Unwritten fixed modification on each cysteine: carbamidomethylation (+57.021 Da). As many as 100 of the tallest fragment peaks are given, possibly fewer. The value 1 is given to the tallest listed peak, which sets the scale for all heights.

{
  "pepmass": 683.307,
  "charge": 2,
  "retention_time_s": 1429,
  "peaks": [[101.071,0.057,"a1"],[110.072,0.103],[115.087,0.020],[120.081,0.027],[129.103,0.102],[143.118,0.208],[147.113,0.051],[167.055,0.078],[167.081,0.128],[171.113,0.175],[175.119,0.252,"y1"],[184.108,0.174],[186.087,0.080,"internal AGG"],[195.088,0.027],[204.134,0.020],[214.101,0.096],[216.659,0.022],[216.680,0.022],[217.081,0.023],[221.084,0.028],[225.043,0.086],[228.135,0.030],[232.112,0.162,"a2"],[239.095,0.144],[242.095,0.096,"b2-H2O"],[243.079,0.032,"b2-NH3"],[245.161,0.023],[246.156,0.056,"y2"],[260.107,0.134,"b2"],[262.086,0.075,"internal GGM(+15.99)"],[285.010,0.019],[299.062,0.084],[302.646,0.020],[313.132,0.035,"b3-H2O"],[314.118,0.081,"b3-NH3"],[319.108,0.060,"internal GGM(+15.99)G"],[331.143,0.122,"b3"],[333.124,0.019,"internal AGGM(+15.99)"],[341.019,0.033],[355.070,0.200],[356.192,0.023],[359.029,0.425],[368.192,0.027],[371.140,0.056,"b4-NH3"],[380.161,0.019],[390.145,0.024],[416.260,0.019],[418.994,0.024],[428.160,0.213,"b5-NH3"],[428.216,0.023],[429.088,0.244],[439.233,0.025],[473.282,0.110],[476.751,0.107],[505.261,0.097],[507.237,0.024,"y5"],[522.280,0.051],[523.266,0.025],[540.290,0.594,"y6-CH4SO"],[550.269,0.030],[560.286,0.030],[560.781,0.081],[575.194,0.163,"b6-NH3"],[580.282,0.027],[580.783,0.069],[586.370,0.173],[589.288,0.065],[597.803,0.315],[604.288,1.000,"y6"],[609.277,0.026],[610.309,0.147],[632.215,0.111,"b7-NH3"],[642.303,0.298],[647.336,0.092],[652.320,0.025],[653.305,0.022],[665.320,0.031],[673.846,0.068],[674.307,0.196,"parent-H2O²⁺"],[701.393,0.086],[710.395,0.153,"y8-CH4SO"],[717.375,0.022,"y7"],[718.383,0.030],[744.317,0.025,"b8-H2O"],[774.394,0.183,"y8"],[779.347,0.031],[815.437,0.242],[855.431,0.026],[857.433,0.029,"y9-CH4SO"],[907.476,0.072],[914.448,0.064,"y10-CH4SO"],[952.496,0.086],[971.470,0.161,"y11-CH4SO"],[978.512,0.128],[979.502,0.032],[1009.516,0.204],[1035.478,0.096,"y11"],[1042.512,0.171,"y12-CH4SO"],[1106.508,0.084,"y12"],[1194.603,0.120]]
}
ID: QMAGGM(+15.99)GLPGGM(+15.99)AR
Posterior probability: 99%
PTMs: oxidation on M6 and oxidation on M12
Molecular formula: C53H92N18O18S3
Calculated monoisotopic mass: 1364.5999 Da
Bonds covered: 8 of 13
Protein's organism: Frankia alni
Precursor neutral mass: 1364.599 Da
Residues whose order the peaks leave open: Q1-M2, G4-M6, G10-M12
Another precursor seems to contribute: AVGQGHNDLGGLAR/2 at m/z 682.86, with b2 171.113, b3 228.135, b4 356.192, y4 416.260, y5 473.282, y6 586.370, y7 701.393, b8 779.347, y8 815.437, y9 952.496, y10 1009.516, y12 1194.603

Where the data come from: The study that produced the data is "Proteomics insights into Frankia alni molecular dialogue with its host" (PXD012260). The sample was taken from Frankia alni ACN14a. Peptides were produced with trypsin as the protease. Instrument = Q Exactive.